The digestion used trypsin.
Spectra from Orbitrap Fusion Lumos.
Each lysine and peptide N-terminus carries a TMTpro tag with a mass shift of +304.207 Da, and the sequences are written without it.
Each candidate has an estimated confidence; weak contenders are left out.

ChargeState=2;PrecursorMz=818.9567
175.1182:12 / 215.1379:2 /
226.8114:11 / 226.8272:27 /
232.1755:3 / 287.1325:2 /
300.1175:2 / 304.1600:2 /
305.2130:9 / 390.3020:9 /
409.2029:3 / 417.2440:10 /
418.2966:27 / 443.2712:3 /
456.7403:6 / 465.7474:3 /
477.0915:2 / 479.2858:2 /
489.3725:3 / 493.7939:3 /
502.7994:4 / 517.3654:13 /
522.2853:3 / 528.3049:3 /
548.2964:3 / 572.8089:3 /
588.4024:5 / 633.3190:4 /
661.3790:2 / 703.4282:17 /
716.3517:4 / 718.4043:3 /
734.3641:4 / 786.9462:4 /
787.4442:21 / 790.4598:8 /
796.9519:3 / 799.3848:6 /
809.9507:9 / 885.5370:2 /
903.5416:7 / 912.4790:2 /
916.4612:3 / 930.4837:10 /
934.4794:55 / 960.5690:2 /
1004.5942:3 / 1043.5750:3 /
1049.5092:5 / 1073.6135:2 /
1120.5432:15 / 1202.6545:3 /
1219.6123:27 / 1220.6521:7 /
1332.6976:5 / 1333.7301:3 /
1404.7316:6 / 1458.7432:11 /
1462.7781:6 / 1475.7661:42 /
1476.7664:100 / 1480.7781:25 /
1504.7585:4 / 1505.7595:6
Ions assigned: 175.1182: y1, 215.1379: int(IT), 287.1325: y2-NH3, 304.1600: y2, 305.2130: intact tag, 390.3020: a1, 417.2440: y3, 418.2966: b1, 489.3725: a2, 517.3654: b2, 588.4024: b3, 633.3190: y5, 703.4282: b4, 716.3517: y6-H2O, 734.3641: y6, 790.4598: b5, 809.9507: precursor-H2O 2+, 885.5370: b6-H2O, 903.5416: b6, 916.4612: y8-H2O, 934.4794: y8, 1004.5942: b7, 1049.5092: y9, 1073.6135: b8-H2O, 1120.5432: y10, 1202.6545: b9-H2O, 1219.6123: y11, 1462.7781: b11
Top candidate: LVADSITSQ[Deamidated]LER
Match confidence: 0.99
Next best: none close
Modifications: deamidation on Q9; Molecular formula: C64[13C]7H122N16[15N]2O25; Calculated mass: 1635.9004 Da; Error: -1.0 ppm; Intensity explained: 44%; Cleavages seen: 10 of 11; Stretches of unproven order: S8-Q9